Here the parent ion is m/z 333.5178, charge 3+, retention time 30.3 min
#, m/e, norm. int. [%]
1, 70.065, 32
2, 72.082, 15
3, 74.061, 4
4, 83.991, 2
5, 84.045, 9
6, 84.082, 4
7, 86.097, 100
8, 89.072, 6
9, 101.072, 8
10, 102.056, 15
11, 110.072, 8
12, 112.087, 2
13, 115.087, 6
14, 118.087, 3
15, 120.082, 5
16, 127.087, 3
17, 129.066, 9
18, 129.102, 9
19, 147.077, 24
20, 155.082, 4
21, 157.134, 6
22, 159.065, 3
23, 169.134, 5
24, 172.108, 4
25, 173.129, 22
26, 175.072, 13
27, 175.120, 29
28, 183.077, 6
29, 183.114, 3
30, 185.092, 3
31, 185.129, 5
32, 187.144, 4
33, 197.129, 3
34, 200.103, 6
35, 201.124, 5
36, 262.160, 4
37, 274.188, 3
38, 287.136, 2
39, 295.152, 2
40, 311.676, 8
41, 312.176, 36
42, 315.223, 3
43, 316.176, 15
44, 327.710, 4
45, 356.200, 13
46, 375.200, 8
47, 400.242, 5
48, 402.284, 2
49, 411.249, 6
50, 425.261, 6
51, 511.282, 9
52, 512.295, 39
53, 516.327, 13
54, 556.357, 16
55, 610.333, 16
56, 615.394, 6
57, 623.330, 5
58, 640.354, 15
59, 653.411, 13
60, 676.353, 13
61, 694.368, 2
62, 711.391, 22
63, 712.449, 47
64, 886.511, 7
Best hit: SSIAQSIHR
Chance of being right: 99%
Modified residues: none | Error: +1.1 ppm | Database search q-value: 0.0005 | Precursor neutral mass: 997.532 Da | Stretches of unproven order: none
Peak labels:
84.045	Imm-Q-NH3
86.097	Imm-L/I
101.072	Imm-Q
110.072	Imm-H
112.087	Imm-R-NH3
147.077	a2
157.134	IA-CO internal
172.108	AQ-CO internal
175.072	b2
175.120	y1
185.129	IA internal
200.103	AQ internal
287.136	AQS internal
295.152	y2-NH3
311.676	y5-H2O²⁺
312.176	y2
356.200	y6²⁺
425.261	y3
512.295	y4
623.330	y5-NH3
640.354	y5
694.368	y6-NH3
711.391	y6
Likely interfering peptide: ISSPVNKVR, charge 3, m/z 333.87; its peaks: b2 201.124, y2 274.188, y3 402.284, y4 516.327, y5 615.394, y6 712.449, y8 886.511

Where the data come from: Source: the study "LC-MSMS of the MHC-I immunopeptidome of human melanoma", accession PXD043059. Species: Homo sapiens. Recorded for this sample: extract: MHC class I immunoprecipitated peptides. No protease was added before measurement. The mass spectrometer used for acquisition was orbitrap.